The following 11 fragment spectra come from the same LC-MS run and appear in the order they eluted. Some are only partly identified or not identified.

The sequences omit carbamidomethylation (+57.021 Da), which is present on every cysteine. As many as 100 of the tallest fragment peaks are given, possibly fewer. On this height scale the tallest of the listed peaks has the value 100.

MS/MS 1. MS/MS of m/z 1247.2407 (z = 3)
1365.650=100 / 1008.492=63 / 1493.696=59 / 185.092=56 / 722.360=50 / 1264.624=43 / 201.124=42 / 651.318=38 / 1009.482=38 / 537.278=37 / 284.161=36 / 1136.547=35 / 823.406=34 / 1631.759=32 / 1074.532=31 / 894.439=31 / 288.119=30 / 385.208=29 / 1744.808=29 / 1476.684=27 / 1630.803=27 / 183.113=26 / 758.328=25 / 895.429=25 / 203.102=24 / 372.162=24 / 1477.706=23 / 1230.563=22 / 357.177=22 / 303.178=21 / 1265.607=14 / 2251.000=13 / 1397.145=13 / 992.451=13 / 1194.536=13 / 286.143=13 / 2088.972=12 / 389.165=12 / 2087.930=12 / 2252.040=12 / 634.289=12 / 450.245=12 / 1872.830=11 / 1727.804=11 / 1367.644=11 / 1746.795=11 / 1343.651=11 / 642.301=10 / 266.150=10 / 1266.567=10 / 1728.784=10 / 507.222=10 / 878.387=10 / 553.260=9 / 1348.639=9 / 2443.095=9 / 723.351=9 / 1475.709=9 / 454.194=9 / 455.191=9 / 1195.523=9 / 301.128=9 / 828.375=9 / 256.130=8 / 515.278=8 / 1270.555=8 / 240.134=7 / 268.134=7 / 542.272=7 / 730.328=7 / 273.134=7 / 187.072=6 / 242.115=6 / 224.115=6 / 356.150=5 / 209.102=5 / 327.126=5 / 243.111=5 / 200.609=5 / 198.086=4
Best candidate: VTTTADANGDGLYAHYSQQNHQTQQNATANSFQR isolated at M+2 70%; else VTTTADAN(deam)GDGLYAHYSQQNHQTQQNATANSFQR isolated at M+1 15%; else VTTTADANGDGLYAHYSQ(deam)QNHQTQQNATANSFQR isolated at M+1 5%; else VTTTADANGDGLYAHYSQQ(deam)NHQTQQNATANSFQR isolated at M+1 5%
Deamidation and a 13C precursor both add about 1 Da.
Labelled peaks, taking the likeliest candidate: 183.113 (b2-H2O+) | 185.092 (int. TT-H2O) | 187.072 (int. AD) | 201.124 (b2+) | 203.102 (int. TT) | 209.102 (int. AH) | 243.111 (int. QN) | 273.134 (int. HY-CO) | 284.161 (b3-H2O+) | 288.119 (int. TAD) | 301.128 (int. HY) | 303.178 (y2+) | 385.208 (b4-H2O+) | 389.165 (int. TTAD) | 450.245 (y3+) | 507.222 (int. YSQQ) | 537.278 (y4+) | 634.289 (y5-NH3+) | 642.301 (b7-H2O+) | 651.318 (y5+) | 722.360 (y6+) | 823.406 (y7+) | 894.439 (y8+) | 992.451 (y17-NH3++) | 1008.492 (y9+) | 1136.547 (y10+) | 1194.536 (y20++) | 1264.624 (y11+) | 1348.639 (y12-NH3+) | 1365.650 (y12+) | 1475.709 (y13-H2O+) | 1476.684 (y13-NH3+) | 1493.696 (y13+) | 1727.804 (y15-NH3+) | 1744.808 (y15+) | 2087.930 (y18+) | 2251.000 (y19+)

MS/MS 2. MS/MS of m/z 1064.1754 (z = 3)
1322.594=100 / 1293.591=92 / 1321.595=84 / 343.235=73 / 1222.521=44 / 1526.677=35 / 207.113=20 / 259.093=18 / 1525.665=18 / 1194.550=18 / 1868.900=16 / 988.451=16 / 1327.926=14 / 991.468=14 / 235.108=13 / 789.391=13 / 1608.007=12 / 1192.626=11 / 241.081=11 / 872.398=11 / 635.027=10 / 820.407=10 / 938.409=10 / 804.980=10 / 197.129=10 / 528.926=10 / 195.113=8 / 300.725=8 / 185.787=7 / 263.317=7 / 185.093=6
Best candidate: SFVNSAGRGDCAVPPESAGHLQAYMQDPVK isolated at M+2 60%; else anything else 40%
Labelled peaks: 195.113 (int. PP) | 197.129 (int. VP) | 207.113 (a2+) | 235.108 (b2+) | 343.235 (y3+) | 991.468 (b10+) | 1192.626 (y10+) | 1222.521 (b12+) | 1293.591 (b25-NH3++) | 1321.595 (b13+) | 1322.594 (b13+ isotope)

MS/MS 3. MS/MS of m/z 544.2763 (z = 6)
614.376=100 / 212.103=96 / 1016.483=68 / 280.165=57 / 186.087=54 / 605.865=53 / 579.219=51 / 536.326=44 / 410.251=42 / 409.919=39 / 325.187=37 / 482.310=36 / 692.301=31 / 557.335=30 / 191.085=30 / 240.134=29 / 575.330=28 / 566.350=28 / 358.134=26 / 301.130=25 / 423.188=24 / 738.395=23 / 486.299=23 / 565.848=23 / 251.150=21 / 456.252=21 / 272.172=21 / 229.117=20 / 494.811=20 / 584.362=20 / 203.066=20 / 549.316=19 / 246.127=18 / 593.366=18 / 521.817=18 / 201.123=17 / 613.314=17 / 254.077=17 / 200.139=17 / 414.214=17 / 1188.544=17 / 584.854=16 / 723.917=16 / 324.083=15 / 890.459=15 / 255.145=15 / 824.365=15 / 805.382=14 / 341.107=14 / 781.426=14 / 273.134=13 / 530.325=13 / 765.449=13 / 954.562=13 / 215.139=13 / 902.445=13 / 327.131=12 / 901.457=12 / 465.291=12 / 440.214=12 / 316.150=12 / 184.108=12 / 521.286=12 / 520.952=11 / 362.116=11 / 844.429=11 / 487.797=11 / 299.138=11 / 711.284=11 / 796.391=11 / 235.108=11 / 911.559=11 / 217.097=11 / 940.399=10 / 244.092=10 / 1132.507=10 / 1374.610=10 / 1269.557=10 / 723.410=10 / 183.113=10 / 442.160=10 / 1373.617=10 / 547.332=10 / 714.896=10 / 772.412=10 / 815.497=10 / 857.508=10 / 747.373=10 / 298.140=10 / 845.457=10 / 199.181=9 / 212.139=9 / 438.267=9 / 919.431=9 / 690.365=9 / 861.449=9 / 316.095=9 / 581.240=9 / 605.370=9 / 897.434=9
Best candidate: NAGDPN(deam)ILHYYDPNIDSMPAAPPRRPIPR isolated at M+2 45%; else NAGDPNILHYYDPN(deam)IDSMPAAPPRRPIPR isolated at M+2 30%; else NAGDPNILHYYDPNIDSMPAAPPRRPIPR isolated at M+3 10%; else N(deam)AGDPNILHYYDPNIDSMPAAPPRRPIPR isolated at M+2 5%
Deamidation and a 13C precursor both add about 1 Da.
Labelled peaks, taking the likeliest candidate: 186.087 (b2+) | 240.134 (int. PAA) | 244.092 (int. AGD) | 255.145 (y2-NH3+) | 272.172 (y2+) | 298.140 (int. IDS-H2O) | 316.150 (int. IDS) | 325.187 (int. PNI) | 327.131 (int. DPN) | 341.107 (b4-NH3+) | 358.134 (b4+) | 409.919 (y11+++) | 410.251 (y11+++ isotope) | 414.214 (int. LHY) | 440.214 (int. DPNI) | 442.160 (int. YYD) | 482.310 (y4+) | 486.299 (y8-NH3++) | 494.811 (y8++) | 520.952 (y14+++) | 521.286 (y14+++ isotope) | 521.817 (y9-NH3++) | 530.325 (y9++) | 557.335 (y10-NH3++) | 565.848 (y10++) | 566.350 (y10++ isotope) | 579.219 (int. HYYD) | 605.865 (y11-NH3++) | 614.376 (y11++) | 714.896 (y13-NH3++) | 723.410 (y13++) | 723.917 (y13++ isotope) | 772.412 (y14-NH3++) | 796.391 (b8+)

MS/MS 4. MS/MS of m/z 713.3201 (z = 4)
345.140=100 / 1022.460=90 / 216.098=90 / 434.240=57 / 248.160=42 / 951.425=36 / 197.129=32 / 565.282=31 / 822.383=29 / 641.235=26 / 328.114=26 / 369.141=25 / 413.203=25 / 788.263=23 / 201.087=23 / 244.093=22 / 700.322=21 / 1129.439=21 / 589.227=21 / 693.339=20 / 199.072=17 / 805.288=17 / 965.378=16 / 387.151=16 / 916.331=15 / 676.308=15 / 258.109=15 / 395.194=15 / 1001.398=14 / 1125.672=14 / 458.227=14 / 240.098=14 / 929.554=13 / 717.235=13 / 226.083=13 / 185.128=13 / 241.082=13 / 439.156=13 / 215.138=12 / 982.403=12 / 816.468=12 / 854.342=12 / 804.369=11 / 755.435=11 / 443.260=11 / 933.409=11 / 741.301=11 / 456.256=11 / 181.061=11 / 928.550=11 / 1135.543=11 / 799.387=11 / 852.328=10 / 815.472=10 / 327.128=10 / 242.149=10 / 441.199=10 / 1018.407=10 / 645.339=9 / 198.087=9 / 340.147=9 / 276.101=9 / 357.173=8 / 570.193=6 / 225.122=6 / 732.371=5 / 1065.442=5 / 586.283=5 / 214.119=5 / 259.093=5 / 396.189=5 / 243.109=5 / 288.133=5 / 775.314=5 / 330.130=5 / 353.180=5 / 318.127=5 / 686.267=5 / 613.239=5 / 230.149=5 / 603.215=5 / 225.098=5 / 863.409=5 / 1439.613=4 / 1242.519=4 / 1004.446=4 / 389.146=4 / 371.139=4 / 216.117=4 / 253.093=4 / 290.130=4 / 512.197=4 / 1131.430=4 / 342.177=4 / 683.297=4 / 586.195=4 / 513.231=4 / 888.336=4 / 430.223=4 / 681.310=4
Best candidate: TNEIQNVAMHDGEM(ox)QIAEEQMWTK isolated at M+1 70%; else TNEIQNVAM(ox)HDGEMQIAEEQMWTK isolated at M+1 25%
The peaks do not settle the modification site.
Labelled peaks, taking the likeliest candidate: 185.128 (int. IA) | 198.087 (b2-H2O+) | 199.072 (b2-NH3+) | 201.087 (int. AE) | 214.119 (int. NV) | 216.098 (b2+) | 225.098 (int. HD-CO) | 226.083 (int. NE-H2O) | 230.149 (y2-H2O+) | 240.098 (int. EQ-H2O) | 241.082 (int. EE-H2O) | 242.149 (int. IQ) | 243.109 (int. QN) | 244.093 (int. NE) | 248.160 (y2+) | 253.093 (int. HD) | 258.109 (int. EQ) | 259.093 (int. EE) | 276.101 (int. M(ox)Q) | 288.133 (int. WT) | 290.130 (int. MW-CO) | 318.127 (int. MW) | 327.128 (b3-H2O+) | 328.114 (b3-NH3+) | 330.130 (int. AEE) | 342.177 (int. QNV) | 345.140 (b3+) | 369.141 (int. EEQ-H2O) | 371.139 (int. EQM-H2O) | 387.151 (int. EEQ) | 389.146 (int. EQM) | 434.240 (y3+) | 439.156 (int. HDGE) | 441.199 (b4-NH3+) | 458.227 (b4+) | 565.282 (y4+) | 586.283 (b5+) | 676.308 (y5-NH3+) | 683.297 (b6-NH3+) | 693.339 (y5+) | 700.322 (b6+) | 799.387 (b7+) | 804.369 (y6-H2O+) | 822.383 (y6+) | 933.409 (y7-H2O+) | 951.425 (y7+) | 1004.446 (y8-H2O+) | 1022.460 (y8+) | 1135.543 (y9+) | 1439.613 (b13+)

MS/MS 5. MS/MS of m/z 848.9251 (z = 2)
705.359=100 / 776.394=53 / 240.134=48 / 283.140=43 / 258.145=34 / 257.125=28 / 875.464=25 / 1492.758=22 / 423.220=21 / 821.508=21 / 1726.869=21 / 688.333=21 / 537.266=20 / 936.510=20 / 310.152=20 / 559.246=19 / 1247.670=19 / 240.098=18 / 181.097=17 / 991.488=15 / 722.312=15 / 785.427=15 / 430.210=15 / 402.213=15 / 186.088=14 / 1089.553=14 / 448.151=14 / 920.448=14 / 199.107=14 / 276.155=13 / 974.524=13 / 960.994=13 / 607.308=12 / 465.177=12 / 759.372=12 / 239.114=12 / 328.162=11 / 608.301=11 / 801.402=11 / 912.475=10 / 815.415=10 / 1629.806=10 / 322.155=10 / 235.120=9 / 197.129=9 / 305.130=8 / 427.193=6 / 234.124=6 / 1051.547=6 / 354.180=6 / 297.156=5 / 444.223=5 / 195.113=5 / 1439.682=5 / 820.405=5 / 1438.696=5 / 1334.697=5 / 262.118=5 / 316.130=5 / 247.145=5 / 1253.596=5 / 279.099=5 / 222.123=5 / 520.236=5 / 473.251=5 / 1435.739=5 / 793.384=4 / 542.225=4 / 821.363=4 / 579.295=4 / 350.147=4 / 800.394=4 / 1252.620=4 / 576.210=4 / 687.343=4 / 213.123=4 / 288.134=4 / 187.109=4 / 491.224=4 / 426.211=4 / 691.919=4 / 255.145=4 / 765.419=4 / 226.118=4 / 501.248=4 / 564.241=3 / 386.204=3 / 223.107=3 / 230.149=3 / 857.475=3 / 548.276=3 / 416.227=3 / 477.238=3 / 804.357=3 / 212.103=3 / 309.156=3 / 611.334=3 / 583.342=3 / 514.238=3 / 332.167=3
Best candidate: KEWYDVVAPANFEK isolated at M+1 99%
Labelled peaks: 186.088 (int. AN) | 230.149 (a2+) | 234.124 (int. NF-CO) | 240.134 (b2-H2O+) | 258.145 (b2+) | 262.118 (int. NF) | 276.155 (y2+) | 279.099 (int. YD) | 283.140 (int. PAN) | 288.134 (int. EW-CO) | 316.130 (int. EW) | 322.155 (int. WY-CO) | 350.147 (int. WY) | 416.227 (a3+) | 423.220 (y3+) | 426.211 (b3-H2O+) | 427.193 (b3-NH3+) | 430.210 (int. PANF) | 444.223 (b3+) | 465.177 (int. WYD) | 520.236 (y4-NH3+) | 537.266 (y4+) | 559.246 (int. PANFE) | 564.241 (int. WYDV) | 608.301 (y5+) | 687.343 (y6-H2O+) | 688.333 (y6-NH3+) | 705.359 (y6+) | 722.312 (b5+) | 759.372 (y7-NH3+) | 776.394 (y7+) | 804.357 (b6-NH3+) | 875.464 (y8+) | 920.448 (b7+) | 974.524 (y9+) | 991.488 (b8+) | 1089.553 (y10+) | 1252.620 (y11+) | 1438.696 (y12+)

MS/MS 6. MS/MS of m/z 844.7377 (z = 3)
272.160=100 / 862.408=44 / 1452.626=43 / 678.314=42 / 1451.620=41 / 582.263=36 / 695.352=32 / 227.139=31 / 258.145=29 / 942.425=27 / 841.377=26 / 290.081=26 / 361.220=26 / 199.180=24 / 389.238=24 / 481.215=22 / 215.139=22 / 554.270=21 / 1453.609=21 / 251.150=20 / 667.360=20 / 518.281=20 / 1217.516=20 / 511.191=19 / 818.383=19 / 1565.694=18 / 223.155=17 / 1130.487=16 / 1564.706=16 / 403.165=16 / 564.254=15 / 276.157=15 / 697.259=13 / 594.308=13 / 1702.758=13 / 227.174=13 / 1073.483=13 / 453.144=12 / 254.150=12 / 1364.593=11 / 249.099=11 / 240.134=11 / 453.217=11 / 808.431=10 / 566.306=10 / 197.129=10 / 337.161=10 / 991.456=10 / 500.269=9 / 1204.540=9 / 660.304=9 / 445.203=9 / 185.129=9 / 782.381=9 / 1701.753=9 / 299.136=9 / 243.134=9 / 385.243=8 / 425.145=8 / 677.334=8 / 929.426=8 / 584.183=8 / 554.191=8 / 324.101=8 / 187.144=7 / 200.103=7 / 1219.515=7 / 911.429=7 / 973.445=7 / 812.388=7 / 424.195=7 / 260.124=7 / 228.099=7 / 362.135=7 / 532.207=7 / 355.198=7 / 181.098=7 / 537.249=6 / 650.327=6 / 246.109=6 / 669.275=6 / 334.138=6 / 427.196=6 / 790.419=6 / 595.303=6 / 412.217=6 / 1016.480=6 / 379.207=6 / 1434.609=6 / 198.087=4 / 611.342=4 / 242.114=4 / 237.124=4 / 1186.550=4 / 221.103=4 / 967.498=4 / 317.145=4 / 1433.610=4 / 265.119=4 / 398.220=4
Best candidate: SALLTGSAQHISFSGMTYCELEK isolated at M+2 95%
Labelled peaks: 228.099 (int. TGS-H2O) | 246.109 (int. TGS) | 254.150 (b3-H2O+) | 258.145 (y2-H2O+) | 272.160 (b3+) | 276.157 (y2+) | 317.145 (int. TGSA) | 337.161 (int. AQH) | 379.207 (int. QHI) | 385.243 (b4+) | 389.238 (y3+) | 403.165 (int. CEL) | 424.195 (int. SAQH) | 453.144 (int. YCE) | 500.269 (y4-H2O+) | 518.281 (y4+) | 532.207 (int. CELE) | 554.191 (int. TYCE) | 660.304 (y5-H2O+) | 678.314 (y5+) | 841.377 (y6+) | 942.425 (y7+) | 1130.487 (y9+) | 1217.516 (y10+) | 1364.593 (y11+) | 1433.610 (y12-H2O+) | 1434.609 (y12-NH3+) | 1451.620 (y12+) | 1452.626 (y12+ isotope) | 1564.706 (y13+) | 1701.753 (y14+) | 1702.758 (y14+ isotope)

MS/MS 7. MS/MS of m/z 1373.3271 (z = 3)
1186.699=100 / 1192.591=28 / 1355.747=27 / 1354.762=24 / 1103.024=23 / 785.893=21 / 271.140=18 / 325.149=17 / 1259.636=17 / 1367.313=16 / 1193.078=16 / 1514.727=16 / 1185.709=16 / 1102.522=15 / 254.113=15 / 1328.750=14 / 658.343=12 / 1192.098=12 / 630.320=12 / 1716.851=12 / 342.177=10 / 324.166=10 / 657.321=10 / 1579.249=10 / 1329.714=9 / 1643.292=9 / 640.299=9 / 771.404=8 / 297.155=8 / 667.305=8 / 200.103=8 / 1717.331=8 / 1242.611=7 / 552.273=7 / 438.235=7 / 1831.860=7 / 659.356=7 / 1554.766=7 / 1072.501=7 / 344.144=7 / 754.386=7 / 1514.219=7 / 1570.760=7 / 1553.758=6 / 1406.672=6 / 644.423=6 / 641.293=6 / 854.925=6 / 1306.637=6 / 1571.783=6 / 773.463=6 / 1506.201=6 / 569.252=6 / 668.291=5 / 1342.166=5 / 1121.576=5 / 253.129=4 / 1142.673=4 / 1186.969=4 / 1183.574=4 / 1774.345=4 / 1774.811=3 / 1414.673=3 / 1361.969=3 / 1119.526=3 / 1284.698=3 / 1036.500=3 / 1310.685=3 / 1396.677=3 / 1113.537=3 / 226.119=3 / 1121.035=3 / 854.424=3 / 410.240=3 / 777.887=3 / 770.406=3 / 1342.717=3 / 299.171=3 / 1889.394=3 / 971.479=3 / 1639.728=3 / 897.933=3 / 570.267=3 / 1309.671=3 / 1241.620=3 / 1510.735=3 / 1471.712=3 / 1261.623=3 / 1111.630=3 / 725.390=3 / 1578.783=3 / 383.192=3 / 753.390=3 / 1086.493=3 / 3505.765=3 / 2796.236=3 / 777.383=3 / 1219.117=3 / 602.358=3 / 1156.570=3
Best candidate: QAAALDDFKESEEALDAAGIEFSHPVDENNEEVLTRR isolated at M+2 90%
Labelled peaks: 200.103 (b2+) | 253.129 (b3-H2O+) | 254.113 (b3-NH3+) | 271.140 (b3+) | 324.166 (b4-H2O+) | 325.149 (b4-NH3+) | 342.177 (b4+) | 344.144 (int. LDD) | 438.235 (b5-NH3+) | 552.273 (b6-H2O+) | 630.320 (y10++) | 644.423 (y5+) | 667.305 (b7-H2O+) | 668.291 (b7-NH3+) | 773.463 (y6+) | 777.383 (y13-NH3++) | 777.887 (y13-NH3++ isotope) | 785.893 (y13++) | 854.424 (y14++) | 854.925 (y14++ isotope) | 897.933 (y15++) | 971.479 (y16++) | 1072.501 (b10-NH3+) | 1121.035 (y19++) | 1156.570 (y20++) | 1183.574 (y21-NH3++) | 1192.098 (y21++) | 1192.591 (y21++ isotope) | 1241.620 (y10-H2O+) | 1242.611 (y10-NH3+) | 1259.636 (y10+) | 1514.219 (y27++) | 1514.727 (y27++ isotope) | 1553.758 (y13-NH3+) | 1554.766 (y13-NH3+ isotope)

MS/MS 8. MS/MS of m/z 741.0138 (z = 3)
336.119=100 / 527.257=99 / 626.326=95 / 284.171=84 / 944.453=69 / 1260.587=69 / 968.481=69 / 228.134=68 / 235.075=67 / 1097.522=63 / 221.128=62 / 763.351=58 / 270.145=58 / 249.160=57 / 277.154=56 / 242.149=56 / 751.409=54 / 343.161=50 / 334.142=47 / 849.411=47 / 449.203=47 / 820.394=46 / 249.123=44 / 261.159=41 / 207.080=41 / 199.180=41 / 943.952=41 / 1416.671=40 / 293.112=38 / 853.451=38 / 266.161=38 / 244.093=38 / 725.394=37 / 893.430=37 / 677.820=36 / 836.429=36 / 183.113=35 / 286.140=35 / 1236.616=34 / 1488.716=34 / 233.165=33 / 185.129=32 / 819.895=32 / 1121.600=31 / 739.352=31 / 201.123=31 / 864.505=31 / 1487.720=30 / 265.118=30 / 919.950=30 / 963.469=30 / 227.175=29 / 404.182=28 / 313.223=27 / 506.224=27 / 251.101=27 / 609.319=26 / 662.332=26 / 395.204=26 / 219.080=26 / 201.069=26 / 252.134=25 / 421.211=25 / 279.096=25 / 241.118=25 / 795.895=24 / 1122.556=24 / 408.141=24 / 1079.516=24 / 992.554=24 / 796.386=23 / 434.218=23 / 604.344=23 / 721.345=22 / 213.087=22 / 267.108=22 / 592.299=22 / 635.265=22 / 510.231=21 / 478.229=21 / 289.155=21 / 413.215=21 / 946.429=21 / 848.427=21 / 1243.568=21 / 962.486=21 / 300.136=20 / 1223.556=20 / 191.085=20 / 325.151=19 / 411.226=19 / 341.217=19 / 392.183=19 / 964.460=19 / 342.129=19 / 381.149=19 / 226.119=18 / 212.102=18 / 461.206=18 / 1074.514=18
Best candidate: M(ox)SVTFIGNNTCIQEMFRR isolated at M+1 55%; else anything else 45%
Labelled peaks: 207.080 (a2+) | 235.075 (b2+) | 270.145 (b3-CH4SO+) | 334.142 (b3+) | 592.299 (y4-NH3+) | 677.820 (y10++) | 721.345 (y5-NH3+) | 763.351 (y12++) | 819.895 (y13++) | 820.394 (y13++ isotope) | 893.430 (y14++) | 943.952 (y15++) | 944.453 (y15++ isotope) | 962.486 (y7-NH3+) | 1223.556 (y9-NH3+)

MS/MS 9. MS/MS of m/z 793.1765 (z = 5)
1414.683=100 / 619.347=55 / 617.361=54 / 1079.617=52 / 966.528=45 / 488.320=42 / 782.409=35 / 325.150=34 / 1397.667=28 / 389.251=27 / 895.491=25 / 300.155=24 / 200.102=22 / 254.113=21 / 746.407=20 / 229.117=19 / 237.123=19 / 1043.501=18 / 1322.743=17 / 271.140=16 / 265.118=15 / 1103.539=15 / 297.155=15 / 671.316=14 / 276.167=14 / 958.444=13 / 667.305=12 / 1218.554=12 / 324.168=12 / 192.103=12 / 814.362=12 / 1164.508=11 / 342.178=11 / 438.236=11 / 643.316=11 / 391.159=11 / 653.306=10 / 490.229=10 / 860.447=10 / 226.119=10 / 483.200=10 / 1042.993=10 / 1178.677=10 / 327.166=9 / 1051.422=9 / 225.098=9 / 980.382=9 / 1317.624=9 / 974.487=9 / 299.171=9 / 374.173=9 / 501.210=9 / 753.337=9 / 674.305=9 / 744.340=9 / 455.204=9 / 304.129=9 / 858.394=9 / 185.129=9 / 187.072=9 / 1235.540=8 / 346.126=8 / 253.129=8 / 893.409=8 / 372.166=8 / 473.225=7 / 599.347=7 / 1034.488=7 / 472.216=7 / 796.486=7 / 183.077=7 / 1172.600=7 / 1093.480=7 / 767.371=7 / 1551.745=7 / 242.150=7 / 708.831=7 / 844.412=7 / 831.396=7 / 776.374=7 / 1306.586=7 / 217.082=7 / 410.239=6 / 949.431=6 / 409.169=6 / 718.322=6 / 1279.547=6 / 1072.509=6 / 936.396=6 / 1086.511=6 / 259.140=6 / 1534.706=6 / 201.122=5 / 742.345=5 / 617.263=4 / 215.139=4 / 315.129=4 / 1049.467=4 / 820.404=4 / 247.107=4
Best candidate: QAAALDDFKESEEALDAAGIEFSHPVDENNEEVLTR isolated at M+2 99%
Labelled peaks: 183.077 (b2-NH3+) | 185.129 (int. AL) | 187.072 (int. DA) | 200.102 (b2+) | 201.122 (int. LD-CO) | 215.139 (int. LT) | 217.082 (int. ES) | 225.098 (int. SH) | 229.117 (int. LD) | 242.150 (int. AGI) | 253.129 (b3-H2O+) | 254.113 (b3-NH3+) | 259.140 (y2-NH3+) | 271.140 (b3+) | 276.167 (y2+) | 300.155 (int. ALD) | 315.129 (int. DAAG) | 324.168 (b4-H2O+) | 325.150 (b4-NH3+) | 342.178 (b4+) | 346.126 (int. ESE) | 372.166 (int. FSH) | 389.251 (y3+) | 438.236 (b5-NH3+) | 488.320 (y4+) | 501.210 (int. EFSH) | 599.347 (y5-H2O+) | 617.361 (y5+) | 653.306 (b12++) | 667.305 (b7-H2O+) | 708.831 (b13-H2O++) | 744.340 (b14-H2O++) | 746.407 (y6+) | 753.337 (b14++) | 767.371 (y13-H2O++) | 776.374 (y13++) | 814.362 (b8-H2O+) | 858.394 (b16-H2O++) | 860.447 (y7+) | 893.409 (y15++) | 949.431 (y16-NH3++) | 958.444 (b19-NH3++) | 974.487 (y8+) | 1034.488 (y18-NH3++) | 1042.993 (y18++) | 1043.501 (y28+++) | 1072.509 (b10-NH3+) | 1086.511 (y9-NH3+) | 1103.539 (y9+) | 1218.554 (y10+) | 1317.624 (y11+) | 1397.667 (y12-NH3+) | 1414.683 (y12+) | 1534.706 (y13-NH3+) | 1551.745 (y13+)

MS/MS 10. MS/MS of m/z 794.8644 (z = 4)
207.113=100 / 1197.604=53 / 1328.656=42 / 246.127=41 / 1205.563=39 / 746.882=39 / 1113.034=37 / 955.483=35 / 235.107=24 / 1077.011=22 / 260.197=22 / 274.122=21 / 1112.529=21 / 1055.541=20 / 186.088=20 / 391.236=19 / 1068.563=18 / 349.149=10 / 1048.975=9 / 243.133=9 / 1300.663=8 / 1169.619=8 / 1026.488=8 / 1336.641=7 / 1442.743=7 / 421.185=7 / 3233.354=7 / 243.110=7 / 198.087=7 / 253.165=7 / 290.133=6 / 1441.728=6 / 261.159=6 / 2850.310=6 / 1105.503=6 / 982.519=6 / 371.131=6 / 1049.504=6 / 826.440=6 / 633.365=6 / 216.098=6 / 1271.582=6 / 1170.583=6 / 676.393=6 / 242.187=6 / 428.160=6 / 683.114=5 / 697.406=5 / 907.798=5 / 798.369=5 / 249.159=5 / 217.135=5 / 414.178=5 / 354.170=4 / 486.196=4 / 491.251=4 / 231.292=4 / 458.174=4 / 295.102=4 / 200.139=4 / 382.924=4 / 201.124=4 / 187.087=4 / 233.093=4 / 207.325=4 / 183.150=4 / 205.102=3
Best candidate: SFNAGASMWATMEALDRPGMPRDELYMK isolated at M+1 75%; else SFN(deam)AGASMWATMEALDRPGMPRDELYMK 10%
Deamidation and a 13C precursor both add about 1 Da.
Labelled peaks, taking the likeliest candidate: 198.087 (int. GAS-H2O) | 207.113 (a2+) | 216.098 (int. GAS) | 235.107 (b2+) | 243.110 (int. NAG) | 349.149 (b3+) | 798.369 (y6+) | 1026.488 (y17++) | 1077.011 (y18++) | 1112.529 (y19++) | 1113.034 (y19++ isotope) | 1205.563 (y20++) | 1336.641 (y11+)

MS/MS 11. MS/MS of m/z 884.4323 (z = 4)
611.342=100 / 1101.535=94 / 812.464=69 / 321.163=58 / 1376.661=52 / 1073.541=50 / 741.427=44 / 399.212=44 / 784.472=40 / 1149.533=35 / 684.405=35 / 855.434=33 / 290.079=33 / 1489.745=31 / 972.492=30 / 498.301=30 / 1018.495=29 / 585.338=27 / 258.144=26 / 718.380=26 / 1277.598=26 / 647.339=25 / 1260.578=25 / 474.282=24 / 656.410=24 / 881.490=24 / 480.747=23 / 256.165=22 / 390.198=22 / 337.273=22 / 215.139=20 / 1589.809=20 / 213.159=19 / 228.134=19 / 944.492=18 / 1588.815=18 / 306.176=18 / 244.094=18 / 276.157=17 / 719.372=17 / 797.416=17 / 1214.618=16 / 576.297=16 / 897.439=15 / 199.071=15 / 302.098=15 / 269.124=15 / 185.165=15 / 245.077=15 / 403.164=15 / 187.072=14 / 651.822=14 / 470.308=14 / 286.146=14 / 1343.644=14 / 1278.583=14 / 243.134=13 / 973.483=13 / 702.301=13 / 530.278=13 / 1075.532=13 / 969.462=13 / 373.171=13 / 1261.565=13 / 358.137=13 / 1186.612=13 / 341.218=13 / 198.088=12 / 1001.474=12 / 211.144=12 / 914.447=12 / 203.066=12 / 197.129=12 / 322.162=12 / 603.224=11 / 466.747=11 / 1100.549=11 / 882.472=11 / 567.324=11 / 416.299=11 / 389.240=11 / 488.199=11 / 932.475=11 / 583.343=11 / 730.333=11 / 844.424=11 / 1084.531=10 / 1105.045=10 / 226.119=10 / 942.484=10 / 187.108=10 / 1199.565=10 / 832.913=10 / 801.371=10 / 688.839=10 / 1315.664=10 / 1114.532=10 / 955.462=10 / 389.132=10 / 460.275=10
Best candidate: ERLVSVGACELEDSDEGVVIVQMYHAASVNEK isolated at M+1 95%
Labelled peaks: 185.165 (int. LV-CO) | 187.072 (int. EG) | 187.108 (int. VS) | 203.066 (int. DS) | 213.159 (int. LV) | 215.139 (int. EL-CO) | 228.134 (int. VQ) | 243.134 (int. EL) | 244.094 (int. NE) | 245.077 (int. ED) | 256.165 (int. GVV) | 258.144 (y2-H2O+) | 269.124 (b2-NH3+) | 276.157 (y2+) | 286.146 (b2+) | 290.079 (int. CE) | 302.098 (int. DEG) | 341.218 (int. IVQ) | 373.171 (y3-NH3+) | 389.132 (int. SDEG) | 390.198 (y3+) | 403.164 (int. CEL) | 470.308 (a4+) | 498.301 (b4+) | 530.278 (y14+++) | 567.324 (b5-H2O+) | 576.297 (y5+) | 585.338 (b5+) | 647.339 (y6+) | 656.410 (a6+) | 684.405 (b6+) | 688.839 (y12++) | 718.380 (y7+) | 741.427 (b7+) | 784.472 (a8+) | 812.464 (b8+) | 855.434 (y8+) | 944.492 (a9+) | 955.462 (b9-NH3+) | 972.492 (b9+) | 1001.474 (y9-NH3+) | 1018.495 (y9+) | 1073.541 (a10+) | 1101.535 (b10+) | 1149.533 (y10+) | 1214.618 (b11+) | 1260.578 (y11-NH3+) | 1277.598 (y11+) | 1315.664 (a12+) | 1343.644 (b12+) | 1376.661 (y12+) | 1489.745 (y13+) | 1588.815 (y14+) | 1589.809 (y14+ isotope)

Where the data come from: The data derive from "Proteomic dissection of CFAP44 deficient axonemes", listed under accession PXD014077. Source species: Leishmania mexicana MHOM/GT/2001/U1103. Promastigotes extracted with 1% octylglucoside, then 1M NaCl; flagellar skeletons purified by sucrose gradient centrifugation; FASP tryptic digestion; LC-MS/MS on Q Exactive; label-free quantitation (SINQ). Sample details: strain: MHOM/GT/2001/U1103 Cas9 T7; material: flagellar skeletons (axonemes) of promastigotes; genotype: parental (Cas9 T7); extract: detergent- and salt-insoluble flagellar skeleton fraction. Peptides were generated by digestion with trypsin. MS instrument: Q Exactive | fragmentation: HCD.